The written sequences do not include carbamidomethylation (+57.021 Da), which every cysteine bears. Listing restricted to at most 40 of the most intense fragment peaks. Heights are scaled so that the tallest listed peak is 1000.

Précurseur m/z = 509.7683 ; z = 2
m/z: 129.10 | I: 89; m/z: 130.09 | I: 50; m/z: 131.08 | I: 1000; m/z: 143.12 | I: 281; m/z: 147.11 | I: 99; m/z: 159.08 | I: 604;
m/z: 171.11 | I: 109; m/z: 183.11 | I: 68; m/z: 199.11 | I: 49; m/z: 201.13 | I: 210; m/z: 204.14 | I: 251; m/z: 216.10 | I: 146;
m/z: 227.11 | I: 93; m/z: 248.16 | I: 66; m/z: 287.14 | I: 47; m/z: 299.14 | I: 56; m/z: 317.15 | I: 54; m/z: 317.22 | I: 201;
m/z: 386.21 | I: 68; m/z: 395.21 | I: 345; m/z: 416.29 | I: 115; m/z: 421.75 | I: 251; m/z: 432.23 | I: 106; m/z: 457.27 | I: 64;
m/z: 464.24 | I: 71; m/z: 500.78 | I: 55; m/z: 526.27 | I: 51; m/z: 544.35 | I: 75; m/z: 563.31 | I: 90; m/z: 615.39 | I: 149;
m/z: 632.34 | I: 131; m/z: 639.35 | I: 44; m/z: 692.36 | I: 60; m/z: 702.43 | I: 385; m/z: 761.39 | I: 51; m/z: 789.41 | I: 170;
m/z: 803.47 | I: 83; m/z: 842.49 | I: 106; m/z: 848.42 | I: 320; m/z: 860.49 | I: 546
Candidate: AVSESLGAER
Probability: 0.90
Also possible: EVPEVSETK selected as M+1, probability 0.05
Formula: C41H71N13O17
Calculated monoisotopic mass: 1017.5091 Da
Mass error: +12.7 ppm
Explained intensity: 15%
Cleavages seen: 4 of 9
Taxon: Carnobacterium maltaromaticum
Observed mass: 1017.522 Da
Explained peaks (top candidate): a2 = 143.12, b2 = 171.11, y2-NH3 = 287.14, y4 = 432.23, y6 = 632.34, y7 = 761.39, y8 = 848.42
Probably co-isolated: SAGTSAQVLGK [z=2] - y1 = 147.11, b2 = 159.08, y2 = 204.14, b3 = 216.10, y3 = 317.22, y4 = 416.29, y5 = 544.35, y6 = 615.39, y7 = 702.43, y8 = 803.47, y9 = 860.49

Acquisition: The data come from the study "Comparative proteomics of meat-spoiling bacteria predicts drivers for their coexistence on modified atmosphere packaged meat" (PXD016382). Protein cleavage by trypsin. Run on Q Exactive HF-X, fragmented with HCD.